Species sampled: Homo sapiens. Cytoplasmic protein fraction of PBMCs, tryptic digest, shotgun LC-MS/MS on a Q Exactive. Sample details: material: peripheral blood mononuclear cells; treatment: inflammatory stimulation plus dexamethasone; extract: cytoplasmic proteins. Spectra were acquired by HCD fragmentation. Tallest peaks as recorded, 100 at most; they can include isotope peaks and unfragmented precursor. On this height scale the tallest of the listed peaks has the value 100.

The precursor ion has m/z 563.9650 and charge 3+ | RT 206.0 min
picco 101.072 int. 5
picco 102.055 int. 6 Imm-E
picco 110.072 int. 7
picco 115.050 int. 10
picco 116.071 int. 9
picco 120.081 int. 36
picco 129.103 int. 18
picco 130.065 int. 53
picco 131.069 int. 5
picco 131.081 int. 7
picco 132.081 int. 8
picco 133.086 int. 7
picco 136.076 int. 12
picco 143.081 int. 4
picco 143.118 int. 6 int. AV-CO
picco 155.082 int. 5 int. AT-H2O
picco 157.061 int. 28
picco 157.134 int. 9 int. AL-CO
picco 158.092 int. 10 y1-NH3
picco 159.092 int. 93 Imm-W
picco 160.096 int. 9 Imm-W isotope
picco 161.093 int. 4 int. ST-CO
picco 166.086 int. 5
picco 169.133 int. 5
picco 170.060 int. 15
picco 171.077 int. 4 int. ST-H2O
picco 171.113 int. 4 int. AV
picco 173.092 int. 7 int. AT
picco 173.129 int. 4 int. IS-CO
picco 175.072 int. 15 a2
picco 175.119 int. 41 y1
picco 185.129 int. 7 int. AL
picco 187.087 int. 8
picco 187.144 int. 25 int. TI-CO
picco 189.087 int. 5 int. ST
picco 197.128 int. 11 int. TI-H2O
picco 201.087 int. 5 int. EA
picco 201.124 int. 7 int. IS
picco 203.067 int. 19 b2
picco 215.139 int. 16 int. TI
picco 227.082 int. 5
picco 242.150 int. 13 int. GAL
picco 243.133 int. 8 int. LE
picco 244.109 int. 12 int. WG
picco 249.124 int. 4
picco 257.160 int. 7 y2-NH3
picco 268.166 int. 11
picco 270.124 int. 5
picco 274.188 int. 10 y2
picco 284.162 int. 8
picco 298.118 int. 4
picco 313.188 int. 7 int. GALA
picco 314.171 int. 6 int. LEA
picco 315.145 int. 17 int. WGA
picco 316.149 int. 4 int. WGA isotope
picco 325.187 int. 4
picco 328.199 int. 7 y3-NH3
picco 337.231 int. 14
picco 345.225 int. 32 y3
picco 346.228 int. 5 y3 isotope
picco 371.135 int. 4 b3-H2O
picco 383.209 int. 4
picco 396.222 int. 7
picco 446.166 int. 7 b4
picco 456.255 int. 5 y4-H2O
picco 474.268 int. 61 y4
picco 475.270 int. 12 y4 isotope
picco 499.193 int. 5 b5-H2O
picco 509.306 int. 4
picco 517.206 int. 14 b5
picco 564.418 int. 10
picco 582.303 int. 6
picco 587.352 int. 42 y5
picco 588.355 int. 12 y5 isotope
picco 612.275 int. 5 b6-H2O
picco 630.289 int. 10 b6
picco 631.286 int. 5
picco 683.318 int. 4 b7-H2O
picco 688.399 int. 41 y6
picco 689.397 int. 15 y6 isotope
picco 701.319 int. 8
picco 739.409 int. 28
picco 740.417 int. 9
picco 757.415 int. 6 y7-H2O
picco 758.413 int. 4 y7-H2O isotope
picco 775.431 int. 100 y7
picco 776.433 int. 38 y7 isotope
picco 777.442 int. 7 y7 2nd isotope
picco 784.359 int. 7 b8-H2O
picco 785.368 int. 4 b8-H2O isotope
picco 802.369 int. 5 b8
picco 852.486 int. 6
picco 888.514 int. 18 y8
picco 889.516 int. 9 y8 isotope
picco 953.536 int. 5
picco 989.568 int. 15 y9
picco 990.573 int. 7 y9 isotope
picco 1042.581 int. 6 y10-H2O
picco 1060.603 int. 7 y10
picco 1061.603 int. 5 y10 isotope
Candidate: SDWGALATISTLEAVR (confidence 99%)
Mods: none
Monoisotopic mass: 1688.8733 Da
Precursor error: -0.1 ppm
Explained intensity: 70%
Organism: Homo sapiens